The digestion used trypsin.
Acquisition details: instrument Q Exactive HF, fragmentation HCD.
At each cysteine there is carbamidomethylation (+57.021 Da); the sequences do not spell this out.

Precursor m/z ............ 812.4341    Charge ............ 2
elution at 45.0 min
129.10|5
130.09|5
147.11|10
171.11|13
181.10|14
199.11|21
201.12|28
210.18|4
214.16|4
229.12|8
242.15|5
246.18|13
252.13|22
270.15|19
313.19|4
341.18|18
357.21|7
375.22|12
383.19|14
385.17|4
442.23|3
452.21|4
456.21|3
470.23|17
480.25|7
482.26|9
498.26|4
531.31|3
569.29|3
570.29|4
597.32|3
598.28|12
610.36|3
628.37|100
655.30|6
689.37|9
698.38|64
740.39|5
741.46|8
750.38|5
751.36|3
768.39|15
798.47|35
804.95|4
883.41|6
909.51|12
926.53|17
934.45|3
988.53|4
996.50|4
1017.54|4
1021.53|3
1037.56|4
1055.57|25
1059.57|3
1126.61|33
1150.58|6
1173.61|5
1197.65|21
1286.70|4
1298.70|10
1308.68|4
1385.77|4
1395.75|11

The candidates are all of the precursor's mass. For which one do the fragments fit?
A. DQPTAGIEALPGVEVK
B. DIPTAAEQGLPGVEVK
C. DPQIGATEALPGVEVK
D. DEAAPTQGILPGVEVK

B fits best. Match counts for b and y ions: 9 for A, 20 for B, 9 for C and 9 for D.

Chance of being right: 99%
Peak assignments:
628.37: y6
698.38: y14(2+)
798.47: y8
1126.61: y11
201.12: a2
1055.57: y10
252.13: int(PTA-18)
1197.65: y12
199.11: int(PT)
270.15: int(PTA)
341.18: int(PTAA)
926.53: y9
470.23: int(PTAAE)
383.19: int(PGVE)
181.10: int(PT-18)
171.11: int(GL)
246.18: y2
598.28: int(PTAAEQ)
909.51: y9-17
375.22: y3
1395.75: y14
147.11: y1
1298.70: y13
689.37: y14-18(2+)
482.26: int(PGVEV)
229.12: b2
741.46: y7
480.25: b5-18
357.21: y3-18
883.41: b9
1150.58: b12
129.10: y1-18
130.09: y1-17
996.50: b10
1037.56: y10-18
498.26: b5
531.31: y5
610.36: y6-18
569.29: b6